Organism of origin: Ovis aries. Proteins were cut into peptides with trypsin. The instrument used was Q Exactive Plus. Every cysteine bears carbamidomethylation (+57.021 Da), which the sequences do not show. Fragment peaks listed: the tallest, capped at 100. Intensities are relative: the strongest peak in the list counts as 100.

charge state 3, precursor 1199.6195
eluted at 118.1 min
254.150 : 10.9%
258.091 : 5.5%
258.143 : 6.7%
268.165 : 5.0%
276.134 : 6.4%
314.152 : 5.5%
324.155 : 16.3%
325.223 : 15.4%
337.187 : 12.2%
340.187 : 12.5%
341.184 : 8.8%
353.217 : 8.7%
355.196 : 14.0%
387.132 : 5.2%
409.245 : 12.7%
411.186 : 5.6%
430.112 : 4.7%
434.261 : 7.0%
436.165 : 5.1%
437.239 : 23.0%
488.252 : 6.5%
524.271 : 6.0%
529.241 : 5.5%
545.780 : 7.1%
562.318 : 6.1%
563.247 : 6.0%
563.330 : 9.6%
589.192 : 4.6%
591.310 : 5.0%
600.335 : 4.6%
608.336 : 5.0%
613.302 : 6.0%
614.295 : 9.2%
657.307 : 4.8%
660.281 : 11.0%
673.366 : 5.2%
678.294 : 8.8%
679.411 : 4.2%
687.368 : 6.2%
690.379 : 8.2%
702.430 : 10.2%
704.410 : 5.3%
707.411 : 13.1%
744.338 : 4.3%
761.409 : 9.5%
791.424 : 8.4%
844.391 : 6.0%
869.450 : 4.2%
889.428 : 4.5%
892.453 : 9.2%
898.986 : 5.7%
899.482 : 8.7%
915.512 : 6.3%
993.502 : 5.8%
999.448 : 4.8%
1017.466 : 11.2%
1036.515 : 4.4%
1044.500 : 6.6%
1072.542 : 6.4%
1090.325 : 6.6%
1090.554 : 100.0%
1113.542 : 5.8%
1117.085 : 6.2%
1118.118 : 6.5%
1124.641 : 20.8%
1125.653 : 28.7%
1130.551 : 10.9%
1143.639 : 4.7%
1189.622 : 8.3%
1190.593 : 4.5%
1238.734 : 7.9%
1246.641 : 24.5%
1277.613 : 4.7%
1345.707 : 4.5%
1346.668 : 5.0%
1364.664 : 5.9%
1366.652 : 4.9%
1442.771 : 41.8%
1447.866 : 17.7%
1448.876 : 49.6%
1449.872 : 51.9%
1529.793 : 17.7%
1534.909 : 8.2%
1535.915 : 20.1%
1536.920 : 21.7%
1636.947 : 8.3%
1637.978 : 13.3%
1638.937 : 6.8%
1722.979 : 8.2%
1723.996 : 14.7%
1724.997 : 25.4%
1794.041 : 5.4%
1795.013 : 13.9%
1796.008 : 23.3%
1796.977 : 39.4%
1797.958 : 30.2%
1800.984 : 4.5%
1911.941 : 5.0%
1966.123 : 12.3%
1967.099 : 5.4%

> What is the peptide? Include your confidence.
1. ELFQCPELLFSPPEIPGLSPVGVPTMAQQSLSK	99%

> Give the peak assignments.
m/z 254.150: int PVG
m/z 258.143: int GLS
m/z 268.165: int IPG
m/z 324.155: int PPE
m/z 340.187: int PEL
m/z 341.184: int SPVG
m/z 353.217: int PVGV
m/z 355.196: int PGLS
m/z 387.132: int CPE
m/z 411.186: int SPPE
m/z 434.261: y4
m/z 436.165: int FQC
m/z 437.239: int PPEI
m/z 488.252: y9-H2O^2
m/z 529.241: int PTMAQ
m/z 545.780: y10^2
m/z 562.318: y5
m/z 591.310: int PPEIPG
m/z 600.335: int PELLF
m/z 660.281: b5-H2O
m/z 673.366: y13^2
m/z 678.294: b5
m/z 687.368: int PELLFS
m/z 690.379: y6
m/z 761.409: y7
m/z 892.453: y8
m/z 898.986: y18^2
m/z 899.482: y18^2 iso1
m/z 993.502: y9
m/z 999.448: b8-H2O
m/z 1017.466: b8
m/z 1072.542: y10-H2O
m/z 1090.554: y10
m/z 1113.542: b9-NH3
m/z 1117.085: y22^2
m/z 1130.551: b9
m/z 1189.622: y11
m/z 1246.641: y12
m/z 1277.613: b10
m/z 1345.707: y13
m/z 1346.668: b11-H2O
m/z 1364.664: b11
m/z 1442.771: y14
m/z 1529.793: y15
m/z 1796.977: y18

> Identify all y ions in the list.
y4, y5, y6, y7, y8, y9, y10, y11, y12, y13, y14, y15, y18 and y22.

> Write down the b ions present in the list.
b5, b8, b9, b10 and b11.